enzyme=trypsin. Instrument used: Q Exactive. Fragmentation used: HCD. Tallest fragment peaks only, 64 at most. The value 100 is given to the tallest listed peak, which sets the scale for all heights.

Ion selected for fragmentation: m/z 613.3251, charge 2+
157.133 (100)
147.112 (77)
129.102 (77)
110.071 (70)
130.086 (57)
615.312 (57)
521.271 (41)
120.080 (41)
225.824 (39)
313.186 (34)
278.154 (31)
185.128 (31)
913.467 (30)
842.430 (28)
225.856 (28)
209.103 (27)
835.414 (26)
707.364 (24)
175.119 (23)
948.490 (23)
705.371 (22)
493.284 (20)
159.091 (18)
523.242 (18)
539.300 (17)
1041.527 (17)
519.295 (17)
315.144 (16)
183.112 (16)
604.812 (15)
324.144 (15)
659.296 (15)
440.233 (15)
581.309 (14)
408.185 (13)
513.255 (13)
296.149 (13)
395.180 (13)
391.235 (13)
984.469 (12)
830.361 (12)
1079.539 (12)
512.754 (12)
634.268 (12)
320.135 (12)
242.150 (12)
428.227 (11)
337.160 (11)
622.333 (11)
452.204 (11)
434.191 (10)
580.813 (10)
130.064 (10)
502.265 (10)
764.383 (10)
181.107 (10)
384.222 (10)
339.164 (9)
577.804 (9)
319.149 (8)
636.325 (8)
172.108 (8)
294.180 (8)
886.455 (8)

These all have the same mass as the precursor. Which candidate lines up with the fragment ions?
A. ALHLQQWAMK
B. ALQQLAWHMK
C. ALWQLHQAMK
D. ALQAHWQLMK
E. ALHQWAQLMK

D
Matches (b and y ions) = 8 for A, 10 for B, 9 for C, 17 for D and 13 for E.

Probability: 99%
Ions assigned:
m/z 110.071: immonium H
m/z 129.102: y1-H2O
m/z 130.086: y1-NH3
m/z 147.112: y1
m/z 157.133: a2
m/z 159.091: immonium W
m/z 181.107: internal AH-CO
m/z 185.128: b2
m/z 209.103: internal AH
m/z 242.150: internal LQ
m/z 278.154: y2
m/z 296.149: internal HW-CO
m/z 313.186: b3
m/z 315.144: internal WQ
m/z 324.144: internal HW
m/z 337.160: internal QAH
m/z 384.222: b4
m/z 391.235: y3
m/z 395.180: internal AHW
m/z 428.227: internal WQL
m/z 452.204: internal HWQ
m/z 502.265: y4-NH3
m/z 512.754: y8-NH3^2+
m/z 513.255: y8-NH3^2+ isotope
m/z 519.295: y4
m/z 521.271: y8^2+
m/z 523.242: internal QAHW
m/z 577.804: y9^2+
m/z 604.812: prec-NH3^2+
m/z 705.371: y5
m/z 707.364: b6
m/z 835.414: b7
m/z 842.430: y6
m/z 913.467: y7
m/z 948.490: b8
m/z 1041.527: y8
m/z 1079.539: b9